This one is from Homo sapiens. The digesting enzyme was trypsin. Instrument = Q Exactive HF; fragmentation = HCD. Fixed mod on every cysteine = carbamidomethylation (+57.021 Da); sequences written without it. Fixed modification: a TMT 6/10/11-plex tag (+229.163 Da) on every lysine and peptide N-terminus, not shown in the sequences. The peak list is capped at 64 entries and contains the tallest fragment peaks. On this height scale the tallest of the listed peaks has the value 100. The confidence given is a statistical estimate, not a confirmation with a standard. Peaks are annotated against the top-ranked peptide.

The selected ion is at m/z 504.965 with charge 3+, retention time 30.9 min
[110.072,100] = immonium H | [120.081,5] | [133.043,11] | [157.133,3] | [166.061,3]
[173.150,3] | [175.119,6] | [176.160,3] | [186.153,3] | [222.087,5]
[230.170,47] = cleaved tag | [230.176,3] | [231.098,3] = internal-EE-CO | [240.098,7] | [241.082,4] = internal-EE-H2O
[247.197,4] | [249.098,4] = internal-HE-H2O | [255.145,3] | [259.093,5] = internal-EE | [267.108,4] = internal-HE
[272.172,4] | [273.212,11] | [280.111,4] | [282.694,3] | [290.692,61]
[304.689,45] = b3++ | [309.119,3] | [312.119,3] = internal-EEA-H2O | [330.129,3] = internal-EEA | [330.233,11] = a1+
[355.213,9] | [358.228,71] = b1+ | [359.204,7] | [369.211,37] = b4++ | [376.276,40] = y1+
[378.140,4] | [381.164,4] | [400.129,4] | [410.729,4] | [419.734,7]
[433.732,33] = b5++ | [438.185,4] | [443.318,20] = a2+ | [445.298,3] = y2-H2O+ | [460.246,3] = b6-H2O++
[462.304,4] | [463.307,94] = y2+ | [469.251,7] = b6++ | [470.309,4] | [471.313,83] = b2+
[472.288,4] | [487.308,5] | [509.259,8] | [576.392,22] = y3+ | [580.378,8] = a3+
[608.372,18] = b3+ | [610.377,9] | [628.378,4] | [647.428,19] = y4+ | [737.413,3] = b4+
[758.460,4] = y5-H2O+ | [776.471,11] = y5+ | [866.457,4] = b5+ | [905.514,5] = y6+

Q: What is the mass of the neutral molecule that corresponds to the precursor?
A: 1511.873 Da = 3 × (m/z − 1.00728).

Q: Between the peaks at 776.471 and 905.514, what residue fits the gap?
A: The gap equals 129.043 and corresponds to glutamate (E), which has a residue mass of 129.043.

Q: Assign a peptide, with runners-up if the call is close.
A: QIHEEALSK (prob. 99%)

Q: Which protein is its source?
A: Presequence protease, mitochondrial (PITRM1, Q5JRX3), residues 279 to 287.

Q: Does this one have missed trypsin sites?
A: None were missed.

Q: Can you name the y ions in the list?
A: y1, y2, y3, y4, y5 and y6.